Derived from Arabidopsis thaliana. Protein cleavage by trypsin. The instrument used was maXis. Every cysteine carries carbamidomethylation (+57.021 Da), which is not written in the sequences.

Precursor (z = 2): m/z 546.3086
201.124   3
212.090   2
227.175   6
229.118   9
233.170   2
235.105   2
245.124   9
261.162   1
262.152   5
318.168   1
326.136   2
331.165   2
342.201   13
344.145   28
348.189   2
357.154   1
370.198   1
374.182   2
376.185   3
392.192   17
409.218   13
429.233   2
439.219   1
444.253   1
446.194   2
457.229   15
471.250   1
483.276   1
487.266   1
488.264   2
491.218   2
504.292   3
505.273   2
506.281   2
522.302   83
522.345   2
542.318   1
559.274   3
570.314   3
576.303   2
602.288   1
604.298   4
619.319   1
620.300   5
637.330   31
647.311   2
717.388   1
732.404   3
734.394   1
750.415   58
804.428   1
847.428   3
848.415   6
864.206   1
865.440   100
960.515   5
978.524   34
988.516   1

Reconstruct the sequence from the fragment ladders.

Converting the precursor at m/z 546.3086 (2+) to neutral mass gives 1090.603 Da.

y ions read from the C-terminal end; the starting point is water plus a proton (19.018):
y2 262.152: +243.134 = possibly D + K, or R + S
y3 409.218: +147.066 = F
y4 522.302: +113.084 = L/I
y5 637.330: +115.028 = D
y6 750.415: +113.085 = L/I
y7 865.440: +115.025 = D
y8 978.524: +113.084 = L/I
Gap from the last y ion to MH+: 113.09 = L/I

Take a proton (1.007) as the start and read the b series from the N-terminus:
b2 227.175: +226.168 = a gap consistent with L/I + L/I
b3 342.201: +115.026 = D
b5 570.314: +228.113 = possibly D + L/I, or E + V, or M + P

Partial sequence: LLDLDLF<243.134>. L = Leu or Ile.

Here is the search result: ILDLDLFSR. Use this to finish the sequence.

243.134 Da is SR, whose residues add up to 243.133.
Calculated mass 1090.602 Da; observed 1090.603 Da.

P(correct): 99%
Fragment assignments:
ion	m/z
LD-28 internal	201.124
b2	227.175
LD internal	229.118
FS internal	235.105
y2-17	245.124
y2	262.152
b3	342.201
DLD internal	344.145
LFS internal	348.189
DLF internal	376.185
y3-17	392.192
y3	409.218
LDLD internal	457.229
y4-18	504.292
y4-17	505.273
y4	522.302
a5	542.318
b5	570.314
y5-18	619.319
y5-17	620.300
y5	637.330
y6-18	732.404
y6	750.415
y7-18	847.428
y7-17	848.415
y7	865.440
y8-18	960.515
y8	978.524